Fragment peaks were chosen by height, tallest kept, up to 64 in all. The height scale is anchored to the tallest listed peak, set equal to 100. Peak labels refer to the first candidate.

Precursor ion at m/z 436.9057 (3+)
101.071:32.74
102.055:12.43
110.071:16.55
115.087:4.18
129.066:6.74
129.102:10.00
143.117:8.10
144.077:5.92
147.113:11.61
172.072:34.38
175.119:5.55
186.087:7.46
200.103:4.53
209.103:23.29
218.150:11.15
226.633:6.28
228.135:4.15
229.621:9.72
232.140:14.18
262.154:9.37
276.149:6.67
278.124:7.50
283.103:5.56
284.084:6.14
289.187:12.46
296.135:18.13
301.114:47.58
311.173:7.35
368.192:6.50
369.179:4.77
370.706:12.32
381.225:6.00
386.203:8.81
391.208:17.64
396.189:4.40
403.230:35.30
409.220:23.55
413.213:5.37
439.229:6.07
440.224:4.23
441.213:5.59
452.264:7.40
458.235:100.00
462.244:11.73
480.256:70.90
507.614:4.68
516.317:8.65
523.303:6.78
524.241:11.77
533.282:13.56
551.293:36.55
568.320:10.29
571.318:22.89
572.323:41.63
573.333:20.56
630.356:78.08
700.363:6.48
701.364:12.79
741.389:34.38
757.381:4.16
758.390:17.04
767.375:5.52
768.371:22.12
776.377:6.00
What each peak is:
y1 +K	147.113
y2 +A	218.150
y3 +A	289.187
y4 +N	403.230
y5 +I	516.317
y6 +G	573.333
y7 +G	630.356
b2 +AH	209.103
b3 +S	296.135
b4 +I	409.220
b5 +A	480.256
b6 +A	551.293
b6^2	276.149
y1-H2O	129.102
y4-NH3	386.203
y8-NH3	741.389
b3-H2O	278.124
b4-H2O	391.208
b5-H2O	462.244
b6-H2O	533.282
a4	381.225
a5	452.264
int. QG	186.087
int. AQ	200.103
int. IN	228.135
Imm-Q	101.071
Imm-H	110.071
Top candidate: AHSIAAQGGINAAK, probability 99%
Modified residues: none
Elemental formula: C55H93N19O18
Monoisotopic mass: 1307.6946 Da
Bond coverage: 12 of 13
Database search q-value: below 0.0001
Protein's organism: Akkermansia muciniphila
Order not fixed by the main ion series: A1-H2
Likely co-fragmented peptide: NGEIPEGR, 2+, precursor 436.22. Ions: b2 172.072, y1 175.119, y2 232.140, b3 301.114, y4 458.235, y5 571.318, y6 700.363, y7 757.381

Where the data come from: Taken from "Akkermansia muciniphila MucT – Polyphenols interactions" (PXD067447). Source species: Akkermansia muciniphila ATCC BAA-835. Peptides were generated by digestion with trypsin. Mass spectrometer: Orbitrap Exploris 480. Fragmentation method: HCD.